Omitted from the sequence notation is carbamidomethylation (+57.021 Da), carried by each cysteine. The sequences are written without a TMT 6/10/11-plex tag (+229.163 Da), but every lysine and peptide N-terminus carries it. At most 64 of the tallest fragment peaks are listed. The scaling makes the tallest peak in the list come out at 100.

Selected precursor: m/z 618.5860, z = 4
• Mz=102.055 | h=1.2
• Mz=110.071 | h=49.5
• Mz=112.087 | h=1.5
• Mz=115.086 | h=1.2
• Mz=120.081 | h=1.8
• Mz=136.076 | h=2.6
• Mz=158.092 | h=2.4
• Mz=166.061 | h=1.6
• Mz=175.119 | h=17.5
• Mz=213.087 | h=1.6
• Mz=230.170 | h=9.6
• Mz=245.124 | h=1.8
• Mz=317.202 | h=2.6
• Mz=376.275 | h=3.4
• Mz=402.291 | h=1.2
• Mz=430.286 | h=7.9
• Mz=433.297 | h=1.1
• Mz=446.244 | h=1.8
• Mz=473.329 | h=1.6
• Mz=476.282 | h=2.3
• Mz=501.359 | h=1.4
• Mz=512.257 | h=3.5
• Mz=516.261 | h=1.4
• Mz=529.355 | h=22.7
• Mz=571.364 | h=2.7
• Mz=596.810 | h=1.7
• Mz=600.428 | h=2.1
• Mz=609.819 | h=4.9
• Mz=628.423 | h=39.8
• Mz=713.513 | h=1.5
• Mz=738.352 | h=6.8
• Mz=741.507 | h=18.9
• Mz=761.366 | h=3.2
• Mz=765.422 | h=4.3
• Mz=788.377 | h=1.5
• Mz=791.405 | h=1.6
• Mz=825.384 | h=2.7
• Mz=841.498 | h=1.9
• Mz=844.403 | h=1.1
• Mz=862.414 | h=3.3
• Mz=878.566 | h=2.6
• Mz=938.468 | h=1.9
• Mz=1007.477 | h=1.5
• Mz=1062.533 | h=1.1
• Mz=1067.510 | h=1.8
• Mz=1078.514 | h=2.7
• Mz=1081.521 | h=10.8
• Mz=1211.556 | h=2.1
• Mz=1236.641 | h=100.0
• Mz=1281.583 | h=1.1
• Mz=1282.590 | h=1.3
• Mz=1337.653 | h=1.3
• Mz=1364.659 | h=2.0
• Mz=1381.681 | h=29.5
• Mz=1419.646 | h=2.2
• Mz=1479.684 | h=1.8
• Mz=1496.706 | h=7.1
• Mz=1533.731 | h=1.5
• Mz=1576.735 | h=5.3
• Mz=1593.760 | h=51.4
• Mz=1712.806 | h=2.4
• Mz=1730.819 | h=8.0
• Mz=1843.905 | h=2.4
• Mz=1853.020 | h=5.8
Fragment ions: y1 = 175.119, y4 = 512.257, y6 = 738.352, y7 = 825.384, y8 = 938.468, y9 = 1067.510, y12 = 1381.681, y13 = 1496.706, y14 = 1593.760, y15 = 1730.819, y16 = 1843.905, b1 = 317.202, b2 = 430.286, b3 = 529.355, b4 = 628.423, b5 = 741.507, b6 = 878.566, y1-NH3 = 158.092, y12-NH3 = 1364.659, y13-NH3 = 1479.684, y14-NH3 = 1576.735, y14-H2O 2+ = 788.377, y15-H2O = 1712.806, a2 = 402.291, a3 = 501.359, a4 = 600.428, a5 = 713.513, int. PD = 213.087, imm E = 102.055, imm H = 110.071, imm R-NH3 = 112.087, whole tag = 230.170
Likeliest peptide: SIVVIHPDTGRELSPEEAHR
Conf.: 0.99
Next best: none
Modified residues: only the fixed ones
Bonds covered: 14 of 19
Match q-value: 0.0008
Protein's organism: Homo sapiens
Order taken from the database: T9-R11, P15-E16, E17-H19

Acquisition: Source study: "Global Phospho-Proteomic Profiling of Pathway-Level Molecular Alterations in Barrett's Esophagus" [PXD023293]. The sample was taken from Homo sapiens. Digestion of the proteins employed trypsin. Note that the instrument was Q Exactive HF-X. The peak lists were processed by MaxQuant, which moves fragments of known charge to their 1+ m/z.